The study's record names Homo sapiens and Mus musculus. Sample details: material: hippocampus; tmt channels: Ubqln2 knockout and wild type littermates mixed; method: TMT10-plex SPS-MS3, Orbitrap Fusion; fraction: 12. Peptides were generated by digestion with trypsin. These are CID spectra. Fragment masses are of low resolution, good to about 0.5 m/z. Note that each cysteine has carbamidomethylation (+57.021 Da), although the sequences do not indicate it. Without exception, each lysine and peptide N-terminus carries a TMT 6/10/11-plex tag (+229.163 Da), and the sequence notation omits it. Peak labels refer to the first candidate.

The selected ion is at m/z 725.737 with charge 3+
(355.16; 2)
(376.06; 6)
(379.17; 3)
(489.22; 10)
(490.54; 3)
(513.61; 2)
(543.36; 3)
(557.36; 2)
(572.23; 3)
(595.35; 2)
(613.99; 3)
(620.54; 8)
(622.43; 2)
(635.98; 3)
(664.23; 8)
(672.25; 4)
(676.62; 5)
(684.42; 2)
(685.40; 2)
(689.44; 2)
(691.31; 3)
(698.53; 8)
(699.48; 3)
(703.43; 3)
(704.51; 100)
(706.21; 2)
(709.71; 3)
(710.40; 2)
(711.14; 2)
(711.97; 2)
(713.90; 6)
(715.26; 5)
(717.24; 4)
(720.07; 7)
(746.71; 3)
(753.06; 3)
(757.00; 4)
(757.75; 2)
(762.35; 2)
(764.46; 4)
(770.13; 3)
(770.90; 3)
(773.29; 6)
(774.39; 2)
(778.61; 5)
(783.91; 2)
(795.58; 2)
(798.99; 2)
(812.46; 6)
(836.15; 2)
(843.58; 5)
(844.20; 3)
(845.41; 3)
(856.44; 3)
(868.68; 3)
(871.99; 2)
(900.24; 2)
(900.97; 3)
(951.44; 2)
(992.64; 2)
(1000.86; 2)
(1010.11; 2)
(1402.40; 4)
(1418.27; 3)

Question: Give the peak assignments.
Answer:
| m/z | ion |
|---|---|
| 376.06 | y1 |
| 489.22 | y2 |
| 543.36 | b3 |
| 557.36 | y8 2+ |
| 672.25 | b4 |
| 709.71 | b11 2+ |
| 856.44 | y5 |
| 951.44 | y6-H2O |

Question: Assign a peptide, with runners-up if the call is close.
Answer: TIVEM[+15.9949]ENSGLVHMLK [0.99]

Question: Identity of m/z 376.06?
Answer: At m/z 376.06: y1, corresponding to the last residue (K), charge 1+.